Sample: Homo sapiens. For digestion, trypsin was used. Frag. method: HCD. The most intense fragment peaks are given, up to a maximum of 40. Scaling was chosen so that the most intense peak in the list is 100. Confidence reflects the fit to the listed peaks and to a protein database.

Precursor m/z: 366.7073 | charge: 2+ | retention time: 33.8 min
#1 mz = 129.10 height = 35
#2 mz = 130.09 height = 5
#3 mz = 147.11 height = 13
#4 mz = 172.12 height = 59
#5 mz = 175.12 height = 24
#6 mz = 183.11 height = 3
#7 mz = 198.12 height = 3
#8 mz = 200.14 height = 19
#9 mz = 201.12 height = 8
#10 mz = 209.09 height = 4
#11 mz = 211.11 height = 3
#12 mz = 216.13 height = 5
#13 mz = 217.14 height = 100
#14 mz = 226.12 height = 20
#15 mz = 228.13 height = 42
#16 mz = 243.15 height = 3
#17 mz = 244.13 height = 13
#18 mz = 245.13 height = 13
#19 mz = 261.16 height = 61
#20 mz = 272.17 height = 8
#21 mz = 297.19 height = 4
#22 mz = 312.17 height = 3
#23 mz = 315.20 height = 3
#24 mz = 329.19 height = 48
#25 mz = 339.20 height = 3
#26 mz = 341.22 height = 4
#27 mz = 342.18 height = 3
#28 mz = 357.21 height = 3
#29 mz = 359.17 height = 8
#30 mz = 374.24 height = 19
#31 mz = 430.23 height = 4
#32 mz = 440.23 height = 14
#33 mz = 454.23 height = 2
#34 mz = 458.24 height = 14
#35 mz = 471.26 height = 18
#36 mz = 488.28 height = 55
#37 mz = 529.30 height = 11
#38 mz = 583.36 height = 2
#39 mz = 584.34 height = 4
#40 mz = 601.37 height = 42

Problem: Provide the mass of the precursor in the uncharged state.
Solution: In daltons, 731.400, from (m/z − 1.00728) × 2.

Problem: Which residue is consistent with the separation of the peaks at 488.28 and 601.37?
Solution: A gap of 113.09 fits leucine or isoleucine (L/I), residue mass 113.08.

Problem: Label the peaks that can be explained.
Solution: 147.11: y1, 261.16: y2, 374.24: y3, 488.28: y4, 601.37: y5, 245.13: b2, 359.17: b3, 129.10: y1-H2O, 130.09: y1-NH3, 243.15: y2-H2O, 244.13: y2-NH3, 357.21: y3-NH3, 471.26: y4-NH3, 584.34: y5-NH3, 217.14: a2, 200.14: int LN-CO, 228.13: int LN, 341.22: int LNI, 342.18: int NIN

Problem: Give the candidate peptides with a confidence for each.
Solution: MLNINK - 0.99

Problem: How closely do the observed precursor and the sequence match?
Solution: Error in ppm: +0.1 (calculated m/z 366.7073).

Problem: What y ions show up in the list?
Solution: y1, y2, y3, y4 and y5.

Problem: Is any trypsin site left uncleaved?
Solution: No.

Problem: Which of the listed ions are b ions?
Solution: b2 and b3.